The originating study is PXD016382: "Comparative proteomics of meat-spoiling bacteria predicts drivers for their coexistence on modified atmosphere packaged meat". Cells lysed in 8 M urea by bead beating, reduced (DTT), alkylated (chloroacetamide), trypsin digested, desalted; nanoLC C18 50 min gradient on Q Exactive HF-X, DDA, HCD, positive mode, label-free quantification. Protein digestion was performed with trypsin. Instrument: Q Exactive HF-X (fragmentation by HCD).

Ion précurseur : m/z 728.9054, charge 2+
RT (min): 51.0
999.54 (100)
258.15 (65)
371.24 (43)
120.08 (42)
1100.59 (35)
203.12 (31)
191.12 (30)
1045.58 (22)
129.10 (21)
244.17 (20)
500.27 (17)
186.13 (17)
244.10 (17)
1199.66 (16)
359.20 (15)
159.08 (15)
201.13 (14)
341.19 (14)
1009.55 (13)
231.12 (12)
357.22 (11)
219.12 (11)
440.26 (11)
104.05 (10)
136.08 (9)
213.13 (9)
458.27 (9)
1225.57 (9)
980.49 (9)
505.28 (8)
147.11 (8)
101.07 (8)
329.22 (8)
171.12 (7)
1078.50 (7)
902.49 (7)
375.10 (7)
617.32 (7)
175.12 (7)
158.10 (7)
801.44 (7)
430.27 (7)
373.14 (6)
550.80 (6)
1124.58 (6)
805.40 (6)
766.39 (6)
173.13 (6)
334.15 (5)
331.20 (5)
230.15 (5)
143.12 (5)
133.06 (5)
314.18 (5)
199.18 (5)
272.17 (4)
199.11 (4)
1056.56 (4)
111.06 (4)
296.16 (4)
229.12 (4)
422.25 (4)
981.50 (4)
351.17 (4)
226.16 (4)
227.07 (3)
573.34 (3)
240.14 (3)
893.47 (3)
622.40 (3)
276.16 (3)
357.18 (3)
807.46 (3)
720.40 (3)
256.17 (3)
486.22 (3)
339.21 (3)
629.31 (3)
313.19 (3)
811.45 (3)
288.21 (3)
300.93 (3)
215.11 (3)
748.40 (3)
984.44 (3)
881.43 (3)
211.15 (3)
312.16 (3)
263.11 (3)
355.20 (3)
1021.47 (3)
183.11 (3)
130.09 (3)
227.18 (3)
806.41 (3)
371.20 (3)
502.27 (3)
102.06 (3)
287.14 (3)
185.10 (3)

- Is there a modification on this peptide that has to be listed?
  No reportable modification.

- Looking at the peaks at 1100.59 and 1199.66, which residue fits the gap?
  The step is 99.07; valine (V) has residue mass 99.07 and matches it.

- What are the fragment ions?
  {"y1": 175.12, "y3": 371.24, "y5": 617.32, "y7": 801.44, "y8": 902.49, "y9": 999.54, "y9^2": 500.27, "y10": 1100.59, "y10^2": 550.80, "y11": 1199.66, "b2": 159.08, "b3": 258.15, "b4": 357.22, "b5": 458.27, "b3-18": 240.14, "b4-18": 339.21, "b5-18": 440.26, "a3": 230.15, "a4": 329.22, "a5": 430.27, "GVV internal": 256.17, "DPV internal": 312.16, "TPTA internal": 371.20, "PTAIMD internal": 629.31, "immonium M": 104.05}

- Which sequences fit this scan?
  1. TGVVTPTAIMDPVR, high

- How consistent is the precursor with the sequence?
  Compared with the calculated m/z (728.8951), the error amounts to +14.2 ppm.

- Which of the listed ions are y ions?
  y1, y3, y5, y7, y8, y9, y10 and y11.